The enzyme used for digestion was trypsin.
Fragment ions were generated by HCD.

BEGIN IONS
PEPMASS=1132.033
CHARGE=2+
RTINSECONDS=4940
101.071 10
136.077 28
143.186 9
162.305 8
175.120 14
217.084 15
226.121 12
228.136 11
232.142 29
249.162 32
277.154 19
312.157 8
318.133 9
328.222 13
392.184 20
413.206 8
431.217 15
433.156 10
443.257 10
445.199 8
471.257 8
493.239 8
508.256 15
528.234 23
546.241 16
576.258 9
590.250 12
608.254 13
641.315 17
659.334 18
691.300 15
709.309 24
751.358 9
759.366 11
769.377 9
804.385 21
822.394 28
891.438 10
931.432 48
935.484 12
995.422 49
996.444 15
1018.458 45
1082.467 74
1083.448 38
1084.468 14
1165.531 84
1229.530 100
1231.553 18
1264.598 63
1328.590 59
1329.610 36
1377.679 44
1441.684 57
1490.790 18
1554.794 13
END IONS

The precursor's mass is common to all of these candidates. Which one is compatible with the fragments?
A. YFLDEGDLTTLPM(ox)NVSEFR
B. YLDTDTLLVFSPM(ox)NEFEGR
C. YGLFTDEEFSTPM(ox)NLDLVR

Final answer: B, YLDTDTLLVFSPM(ox)NEFEGR. Count the b and y ions that match: 1 for A, 15 for B and 1 for C.

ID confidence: 90%
Ions assigned: y10 (1229.530); y10-CH4SO (1165.531); y9 (1082.467); y11-CH4SO (1264.598); y11 (1328.590); y12 (1441.684); y8 (995.422); y8-CH4SO (931.432); y9-CH4SO (1018.458); y12-CH4SO (1377.679); a2 (249.162); y2 (232.142); b7 (822.394); Y immonium (136.077); b6 (709.309); b7-H2O (804.385); b3 (392.184); b2 (277.154); y4 (508.256); internal TDTL (431.217); b6-H2O (691.300); internal DT (217.084); y1 (175.120); b5 (608.254); y13 (1554.794); b5-H2O (590.250); b8 (935.484); internal DTDT (433.156); y13-NH3^2+ (769.377); internal TDT (318.133); b4 (493.239)